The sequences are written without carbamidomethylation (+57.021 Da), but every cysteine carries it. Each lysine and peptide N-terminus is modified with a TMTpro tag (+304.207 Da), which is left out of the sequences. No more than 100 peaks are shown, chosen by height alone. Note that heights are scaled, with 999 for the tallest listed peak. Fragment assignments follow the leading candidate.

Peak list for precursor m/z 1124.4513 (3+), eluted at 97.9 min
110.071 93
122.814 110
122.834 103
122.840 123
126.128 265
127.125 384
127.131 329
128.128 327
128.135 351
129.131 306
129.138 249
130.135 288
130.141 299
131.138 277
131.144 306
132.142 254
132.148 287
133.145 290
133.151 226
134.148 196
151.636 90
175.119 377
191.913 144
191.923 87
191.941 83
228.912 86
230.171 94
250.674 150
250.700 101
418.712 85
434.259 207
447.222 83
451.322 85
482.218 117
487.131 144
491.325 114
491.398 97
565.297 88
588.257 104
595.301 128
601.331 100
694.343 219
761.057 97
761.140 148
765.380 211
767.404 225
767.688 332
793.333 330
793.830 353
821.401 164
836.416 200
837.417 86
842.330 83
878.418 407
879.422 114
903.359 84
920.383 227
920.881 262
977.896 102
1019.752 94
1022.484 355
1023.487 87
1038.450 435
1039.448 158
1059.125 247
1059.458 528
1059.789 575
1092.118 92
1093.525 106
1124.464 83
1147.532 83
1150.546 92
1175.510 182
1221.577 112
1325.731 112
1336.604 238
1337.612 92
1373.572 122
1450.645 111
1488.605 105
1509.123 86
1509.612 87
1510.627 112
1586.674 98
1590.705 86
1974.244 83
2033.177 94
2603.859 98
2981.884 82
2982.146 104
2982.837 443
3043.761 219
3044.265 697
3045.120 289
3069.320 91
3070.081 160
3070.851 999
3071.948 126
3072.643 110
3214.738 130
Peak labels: 110.071 imm. H; 126.128 reporter; 127.125 reporter; 127.131 reporter; 128.128 reporter; 128.135 reporter; 129.131 reporter; 129.138 reporter; 130.135 reporter; 130.141 reporter; 131.138 reporter; 131.144 reporter; 132.142 reporter; 132.148 reporter; 133.145 reporter; 133.151 reporter; 134.148 reporter; 175.119 y(1); 434.259 b(1); 482.218 y(3); 565.297 b(2); 588.257 y(9)²⁺; 595.301 y(4); 694.343 b(3); 765.380 b(4); 793.333 y(13)-H3PO4²⁺; 793.830 y(13)-H3PO4²⁺ M+1; 821.401 y(6); 836.416 b(5); 837.417 b(5) M+1; 842.330 y(13)²⁺; 878.418 y(7); 879.422 y(7) M+1; 1022.484 b(7); 1023.487 b(7) M+1; 1038.450 y(8); 1039.448 y(8) M+1; 1093.525 b(8); 1150.546 b(9); 1175.510 y(9); 1221.577 b(10); 1336.604 b(11); 1337.612 b(11) M+1; 1373.572 y(11)-H3PO4; 1450.645 b(13); 1488.605 y(12)-H3PO4; 1590.705 b(15)-H3PO4
Hits:
1) EMEAAGEAGADGGAS[+79.9663]PDS[+79.9663]EHCGPELCFR [90%]
Modified residues: phosphorylation on S15 and phosphorylation on S18
From protein: Testis-specific Y-encoded-like protein 4 (Tspyl4, Q8VD63)
Residues: 42-69
Protein's organism: Mus musculus
Order not shown by the fragments: G6-E7, A14-S15, P16-E19, P23-E24, C26-F27

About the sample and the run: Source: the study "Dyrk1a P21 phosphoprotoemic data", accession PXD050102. The biological source of the sample is Mus musculus. Conditions of this sample: material: whole brain; time: postnatal day 21; extract: phosphopeptide immunoaffinity enrichment. Digestion of the proteins employed trypsin. Mass spectrometer Orbitrap Fusion, fragmentation HCD.